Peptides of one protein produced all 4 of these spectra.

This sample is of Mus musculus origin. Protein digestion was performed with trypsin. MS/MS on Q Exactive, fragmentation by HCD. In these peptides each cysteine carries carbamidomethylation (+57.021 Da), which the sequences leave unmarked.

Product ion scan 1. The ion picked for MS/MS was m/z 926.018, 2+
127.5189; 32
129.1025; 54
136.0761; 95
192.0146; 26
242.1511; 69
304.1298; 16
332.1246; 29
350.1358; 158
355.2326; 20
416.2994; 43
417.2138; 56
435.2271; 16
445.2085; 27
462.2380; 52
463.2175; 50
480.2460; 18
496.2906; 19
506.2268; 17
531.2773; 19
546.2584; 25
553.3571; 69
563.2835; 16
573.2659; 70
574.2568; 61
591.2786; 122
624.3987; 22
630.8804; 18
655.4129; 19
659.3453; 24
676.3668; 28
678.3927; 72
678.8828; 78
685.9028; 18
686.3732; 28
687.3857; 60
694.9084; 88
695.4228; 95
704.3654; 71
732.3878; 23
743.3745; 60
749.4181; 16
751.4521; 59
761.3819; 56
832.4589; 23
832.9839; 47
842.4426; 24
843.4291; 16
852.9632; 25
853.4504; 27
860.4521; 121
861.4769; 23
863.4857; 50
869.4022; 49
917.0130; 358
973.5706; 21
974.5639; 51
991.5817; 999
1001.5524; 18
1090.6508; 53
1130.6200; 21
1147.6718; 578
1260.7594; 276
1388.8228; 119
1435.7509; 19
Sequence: EGYLQIGVPAQAAHRLK - 0.99
Annotation:
127.5189; 32 = ?
129.1025; 54 = y1-18
136.0761; 95 = Imm-Y
192.0146; 26 = ?
242.1511; 69 = internal LQ
304.1298; 16 = ?
332.1246; 29 = b3-18
350.1358; 158 = b3
355.2326; 20 = internal LQI
416.2994; 43 = y3
417.2138; 56 = ?
435.2271; 16 = a4
445.2085; 27 = b4-18
462.2380; 52 = internal GYLQ
463.2175; 50 = b4
480.2460; 18 = ?
496.2906; 19 = y9^2+
506.2268; 17 = ?
531.2773; 19 = ?
546.2584; 25 = ?
553.3571; 69 = y4
563.2835; 16 = a5
573.2659; 70 = b5-18
574.2568; 61 = b5-17
591.2786; 122 = b5
624.3987; 22 = y5
630.8804; 18 = y12^2+
655.4129; 19 = ?
659.3453; 24 = ?
676.3668; 28 = a6
678.3927; 72 = ?
678.8828; 78 = ?
685.9028; 18 = ?
686.3732; 28 = ?
687.3857; 60 = ?
694.9084; 88 = y13^2+
695.4228; 95 = y6
704.3654; 71 = b6
732.3878; 23 = ?
743.3745; 60 = b7-18
749.4181; 16 = ?
751.4521; 59 = y14^2+
761.3819; 56 = b7
832.4589; 23 = a8
832.9839; 47 = y15^2+
842.4426; 24 = b8-18
843.4291; 16 = b8-17
852.9632; 25 = b16^2+
853.4504; 27 = ?
860.4521; 121 = b8
861.4769; 23 = ?
863.4857; 50 = ?
869.4022; 49 = ?
917.0130; 358 = prec-18^2+
973.5706; 21 = ?
974.5639; 51 = y9-17
991.5817; 999 = y9
1001.5524; 18 = ?
1090.6508; 53 = y10
1130.6200; 21 = ?
1147.6718; 578 = y11
1260.7594; 276 = y12
1388.8228; 119 = y13
1435.7509; 19 = b14

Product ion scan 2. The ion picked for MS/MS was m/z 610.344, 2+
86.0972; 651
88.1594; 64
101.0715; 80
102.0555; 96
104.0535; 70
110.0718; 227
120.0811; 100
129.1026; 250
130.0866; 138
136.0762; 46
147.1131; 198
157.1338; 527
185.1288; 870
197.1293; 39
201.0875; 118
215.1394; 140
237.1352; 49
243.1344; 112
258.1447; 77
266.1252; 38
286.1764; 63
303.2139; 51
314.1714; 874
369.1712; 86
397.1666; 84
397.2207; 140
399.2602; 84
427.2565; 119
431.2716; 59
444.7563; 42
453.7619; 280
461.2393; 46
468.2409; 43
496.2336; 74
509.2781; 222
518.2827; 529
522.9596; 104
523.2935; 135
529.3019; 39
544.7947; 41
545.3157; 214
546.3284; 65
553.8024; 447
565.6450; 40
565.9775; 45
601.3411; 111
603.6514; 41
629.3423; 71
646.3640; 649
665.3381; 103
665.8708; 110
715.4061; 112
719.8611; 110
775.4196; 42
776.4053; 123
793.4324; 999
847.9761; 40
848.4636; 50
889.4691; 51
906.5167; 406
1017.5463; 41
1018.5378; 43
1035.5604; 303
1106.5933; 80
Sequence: LAELFTNQRK - 0.99
Annotation:
86.0972; 651 = Imm-L/I
88.1594; 64 = ?
101.0715; 80 = Imm-Q
102.0555; 96 = Imm-E
104.0535; 70 = ?
110.0718; 227 = ?
120.0811; 100 = Imm-F
129.1026; 250 = y1-18
130.0866; 138 = y1-17
136.0762; 46 = ?
147.1131; 198 = y1
157.1338; 527 = a2
185.1288; 870 = b2
197.1293; 39 = ?
201.0875; 118 = internal AE
215.1394; 140 = internal EL-28
237.1352; 49 = ?
243.1344; 112 = internal EL
258.1447; 77 = ?
266.1252; 38 = ?
286.1764; 63 = a3
303.2139; 51 = y2
314.1714; 874 = b3
369.1712; 86 = ?
397.1666; 84 = ?
397.2207; 140 = y6^2+
399.2602; 84 = a4
427.2565; 119 = b4
431.2716; 59 = y3
444.7563; 42 = y7-18^2+
453.7619; 280 = y7^2+
461.2393; 46 = internal AELF
468.2409; 43 = ?
496.2336; 74 = ?
509.2781; 222 = y8-18^2+
518.2827; 529 = y8^2+
522.9596; 104 = ?
523.2935; 135 = ?
529.3019; 39 = ?
544.7947; 41 = y9-18^2+
545.3157; 214 = y4
546.3284; 65 = ?
553.8024; 447 = y9^2+
565.6450; 40 = ?
565.9775; 45 = ?
601.3411; 111 = prec-18^2+
603.6514; 41 = ?
629.3423; 71 = y5-17
646.3640; 649 = y5
665.3381; 103 = ?
665.8708; 110 = ?
715.4061; 112 = ?
719.8611; 110 = ?
775.4196; 42 = y6-18
776.4053; 123 = y6-17
793.4324; 999 = y6
847.9761; 40 = ?
848.4636; 50 = ?
889.4691; 51 = ?
906.5167; 406 = y7
1017.5463; 41 = y8-18
1018.5378; 43 = y8-17
1035.5604; 303 = y8
1106.5933; 80 = y9

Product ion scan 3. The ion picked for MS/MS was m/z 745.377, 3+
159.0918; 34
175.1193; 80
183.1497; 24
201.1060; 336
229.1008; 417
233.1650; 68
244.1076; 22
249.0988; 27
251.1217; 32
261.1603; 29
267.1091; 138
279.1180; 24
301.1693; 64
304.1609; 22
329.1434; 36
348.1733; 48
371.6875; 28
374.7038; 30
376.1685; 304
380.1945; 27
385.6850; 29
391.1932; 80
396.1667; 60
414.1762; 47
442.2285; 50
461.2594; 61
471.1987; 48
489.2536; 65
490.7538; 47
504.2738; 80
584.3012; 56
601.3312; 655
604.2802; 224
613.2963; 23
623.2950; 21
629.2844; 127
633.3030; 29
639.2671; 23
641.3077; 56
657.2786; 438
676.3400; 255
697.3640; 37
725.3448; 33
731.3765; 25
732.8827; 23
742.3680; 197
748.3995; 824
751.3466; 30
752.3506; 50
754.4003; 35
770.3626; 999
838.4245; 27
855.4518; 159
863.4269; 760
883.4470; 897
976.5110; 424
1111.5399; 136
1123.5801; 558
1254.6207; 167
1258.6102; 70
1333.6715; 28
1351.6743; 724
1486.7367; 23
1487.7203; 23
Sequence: HEFGWIIPMFLDFPLSER - 0.99
Annotation:
159.0918; 34 = Imm-W
175.1193; 80 = y1
183.1497; 24 = ?
201.1060; 336 = internal PM-28
229.1008; 417 = internal PM
233.1650; 68 = internal FL-28
244.1076; 22 = internal GW
249.0988; 27 = b2-18
251.1217; 32 = internal MF-28
261.1603; 29 = internal FL
267.1091; 138 = b2
279.1180; 24 = internal MF
301.1693; 64 = y5^2+
304.1609; 22 = y2
329.1434; 36 = b5^2+
348.1733; 48 = ?
371.6875; 28 = ?
374.7038; 30 = y6^2+
376.1685; 304 = internal PMF
380.1945; 27 = ?
385.6850; 29 = b6^2+
391.1932; 80 = y3
396.1667; 60 = b3-18
414.1762; 47 = b3
442.2285; 50 = b7^2+
461.2594; 61 = ?
471.1987; 48 = b4
489.2536; 65 = internal IPMF
490.7538; 47 = b8^2+
504.2738; 80 = y4
584.3012; 56 = y5-17
601.3312; 655 = y5
604.2802; 224 = internal PMFLD
613.2963; 23 = ?
623.2950; 21 = ?
629.2844; 127 = a5
633.3030; 29 = ?
639.2671; 23 = b5-18
641.3077; 56 = ?
657.2786; 438 = b5
676.3400; 255 = y11^2+
697.3640; 37 = ?
725.3448; 33 = ?
731.3765; 25 = y6-17
732.8827; 23 = y12^2+
742.3680; 197 = a6
748.3995; 824 = y6
751.3466; 30 = internal PMFLDF
752.3506; 50 = b6-18
754.4003; 35 = ?
770.3626; 999 = b6
838.4245; 27 = ?
855.4518; 159 = a7
863.4269; 760 = y7
883.4470; 897 = b7
976.5110; 424 = y8
1111.5399; 136 = b9
1123.5801; 558 = y9
1254.6207; 167 = y10
1258.6102; 70 = b10
1333.6715; 28 = y11-18
1351.6743; 724 = y11
1486.7367; 23 = ?
1487.7203; 23 = ?

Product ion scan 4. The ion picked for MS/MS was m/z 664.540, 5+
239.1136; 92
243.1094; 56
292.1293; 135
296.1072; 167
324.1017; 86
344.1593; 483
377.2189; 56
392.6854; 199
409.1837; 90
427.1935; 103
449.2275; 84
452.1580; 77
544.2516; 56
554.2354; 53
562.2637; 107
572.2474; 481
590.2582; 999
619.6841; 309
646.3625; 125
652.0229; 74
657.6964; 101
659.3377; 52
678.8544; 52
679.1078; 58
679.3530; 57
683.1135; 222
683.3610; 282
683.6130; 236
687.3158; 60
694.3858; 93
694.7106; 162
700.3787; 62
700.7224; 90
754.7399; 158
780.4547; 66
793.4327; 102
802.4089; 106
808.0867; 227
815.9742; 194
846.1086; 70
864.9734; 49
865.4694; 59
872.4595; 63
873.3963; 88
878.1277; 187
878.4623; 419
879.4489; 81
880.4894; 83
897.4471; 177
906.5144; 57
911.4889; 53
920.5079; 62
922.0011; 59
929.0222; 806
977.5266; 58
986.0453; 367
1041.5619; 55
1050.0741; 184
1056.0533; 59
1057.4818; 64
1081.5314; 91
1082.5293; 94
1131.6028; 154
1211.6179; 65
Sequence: HTTSYPPLCYQNPEAALRLAELFTNQRK - 0.99
Annotation:
239.1136; 92 = b2
243.1094; 56 = internal QN
292.1293; 135 = internal YQ
296.1072; 167 = internal CY-28
324.1017; 86 = internal CY
344.1593; 483 = b6^2+
377.2189; 56 = ?
392.6854; 199 = b7^2+
409.1837; 90 = b4-18
427.1935; 103 = b4
449.2275; 84 = b8^2+
452.1580; 77 = internal CYQ
544.2516; 56 = ?
554.2354; 53 = ?
562.2637; 107 = a5
572.2474; 481 = b5-18
590.2582; 999 = b5
619.6841; 309 = y16^3+
646.3625; 125 = y5
652.0229; 74 = ?
657.6964; 101 = y17^3+
659.3377; 52 = ?
678.8544; 52 = ?
679.1078; 58 = ?
679.3530; 57 = ?
683.1135; 222 = ?
683.3610; 282 = ?
683.6130; 236 = ?
687.3158; 60 = b6
694.3858; 93 = ?
694.7106; 162 = ?
700.3787; 62 = y18^3+
700.7224; 90 = ?
754.7399; 158 = y19^3+
780.4547; 66 = y13^2+
793.4327; 102 = y6
802.4089; 106 = ?
808.0867; 227 = y20^3+
815.9742; 194 = y14^2+
846.1086; 70 = ?
864.9734; 49 = ?
865.4694; 59 = ?
872.4595; 63 = ?
873.3963; 88 = ?
878.1277; 187 = y22^3+
878.4623; 419 = y22^3+ iso1
879.4489; 81 = ?
880.4894; 83 = y15^2+
897.4471; 177 = b8
906.5144; 57 = y7
911.4889; 53 = ?
920.5079; 62 = y16-17^2+
922.0011; 59 = ?
929.0222; 806 = y16^2+
977.5266; 58 = y17-17^2+
986.0453; 367 = y17^2+
1041.5619; 55 = y18-17^2+
1050.0741; 184 = y18^2+
1056.0533; 59 = ?
1057.4818; 64 = b9
1081.5314; 91 = ?
1082.5293; 94 = ?
1131.6028; 154 = y19^2+
1211.6179; 65 = y20^2+

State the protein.
Liver carboxylesterase 1 (Ces1, Q8VCC2).

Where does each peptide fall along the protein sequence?
HTTSYPPLCYQNPEAALRLAELFTNQRK (79-106), LAELFTNQRK (97-106), HEFGWIIPMFLDFPLSER (352-369), EGYLQIGVPAQAAHRLK (522-538).

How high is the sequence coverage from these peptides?
They account for 63 of the protein's 565 residues (11%).